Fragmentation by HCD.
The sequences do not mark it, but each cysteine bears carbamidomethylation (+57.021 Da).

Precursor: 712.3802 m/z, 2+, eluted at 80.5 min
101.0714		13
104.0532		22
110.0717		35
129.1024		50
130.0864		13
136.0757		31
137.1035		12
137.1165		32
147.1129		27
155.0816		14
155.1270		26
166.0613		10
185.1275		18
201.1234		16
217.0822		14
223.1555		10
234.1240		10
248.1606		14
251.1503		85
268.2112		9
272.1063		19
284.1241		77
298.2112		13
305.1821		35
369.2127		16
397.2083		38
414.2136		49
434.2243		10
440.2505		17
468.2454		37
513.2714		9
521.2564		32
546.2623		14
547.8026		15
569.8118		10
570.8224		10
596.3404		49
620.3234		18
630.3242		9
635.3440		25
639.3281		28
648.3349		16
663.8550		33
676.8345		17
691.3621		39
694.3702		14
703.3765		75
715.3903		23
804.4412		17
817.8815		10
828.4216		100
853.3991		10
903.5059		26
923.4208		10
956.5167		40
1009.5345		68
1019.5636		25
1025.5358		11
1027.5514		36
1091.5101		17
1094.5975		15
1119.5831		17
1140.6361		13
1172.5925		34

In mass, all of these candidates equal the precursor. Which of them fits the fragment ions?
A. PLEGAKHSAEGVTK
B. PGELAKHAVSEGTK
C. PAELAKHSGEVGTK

B. Matched b and y fragment ions: 11 for A, 23 for B and 6 for C.

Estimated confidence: 0.99
What each peak is:
110.0717  imm(H)
129.1024  y1-H2O
130.0864  y1-NH3
147.1129  y1
155.0816  b2
185.1275  internal LA
217.0822  internal SE
248.1606  y2
284.1241  b3
305.1821  y3
369.2127  a4
397.2083  b4
434.2243  y4
440.2505  a5
468.2454  b5
521.2564  y5
570.8224  y11(2+)
596.3404  b6
620.3234  y6
630.3242  b13-H2O(2+)
635.3440  y12(2+)
639.3281  b13(2+)
663.8550  y13(2+)
691.3621  y7
703.3765  p-H2O(2+)
715.3903  b7-H2O
804.4412  b8
828.4216  y8
903.5059  b9
956.5167  y9
1009.5345  y10-H2O
1027.5514  y10
1119.5831  b11
1140.6361  y11